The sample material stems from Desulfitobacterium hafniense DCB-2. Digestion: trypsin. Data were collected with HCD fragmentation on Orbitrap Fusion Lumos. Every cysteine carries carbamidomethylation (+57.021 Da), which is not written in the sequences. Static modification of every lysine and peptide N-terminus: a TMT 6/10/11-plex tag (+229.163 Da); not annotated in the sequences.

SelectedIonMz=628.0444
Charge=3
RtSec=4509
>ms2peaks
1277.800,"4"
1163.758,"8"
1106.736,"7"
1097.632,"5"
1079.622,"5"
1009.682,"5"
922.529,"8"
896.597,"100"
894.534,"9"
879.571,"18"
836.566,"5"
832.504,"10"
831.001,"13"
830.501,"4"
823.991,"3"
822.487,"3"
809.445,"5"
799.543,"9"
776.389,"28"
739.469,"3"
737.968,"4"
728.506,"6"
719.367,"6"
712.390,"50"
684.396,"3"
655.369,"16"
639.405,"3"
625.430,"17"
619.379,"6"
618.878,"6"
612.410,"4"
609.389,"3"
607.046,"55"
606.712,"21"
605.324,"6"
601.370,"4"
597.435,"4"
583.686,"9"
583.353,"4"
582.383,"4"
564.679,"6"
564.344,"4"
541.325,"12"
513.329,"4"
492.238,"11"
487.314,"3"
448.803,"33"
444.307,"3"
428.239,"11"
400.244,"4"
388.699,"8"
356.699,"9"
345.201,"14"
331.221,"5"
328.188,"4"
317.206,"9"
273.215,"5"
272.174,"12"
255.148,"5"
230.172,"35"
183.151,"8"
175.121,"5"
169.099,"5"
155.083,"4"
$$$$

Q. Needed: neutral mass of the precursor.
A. 1881.111 Da, where the mass equals 3 times (m/z − 1.00728).

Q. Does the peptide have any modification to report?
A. Reportable modification: yes; oxidation on M2.

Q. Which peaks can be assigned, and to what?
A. y1 +R (175.121), y2 +P (272.174), y4 +VK (728.506), y5 +A (799.543), y6 +P (896.597), y6^2 (448.803), y7 +I (1009.682), y8 +P (1106.736), y9 +G (1163.758), y9^2 (582.383), y10 +N (1277.800), y10^2 (639.405), b1 +D (345.201), b2 +M(+15.99) (492.238), b3 +L (605.324), b4 +N (719.367), b5 +G (776.389), y2-17 (255.148), y3-17 (612.410), y6-17 (879.571), b2-64 (428.239), b3-64 (541.325), b4-64 (655.369), b5-64 (712.390), b6-64 (809.445), b7-64 (922.529), a1 (317.206), prec-64^3 (606.712), internal GP (155.083), internal PA (169.099), internal PAVK (625.430), whole tag (230.172)

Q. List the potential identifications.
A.
1. DM(+15.99)LNGPIPAVKPR | very high, 99%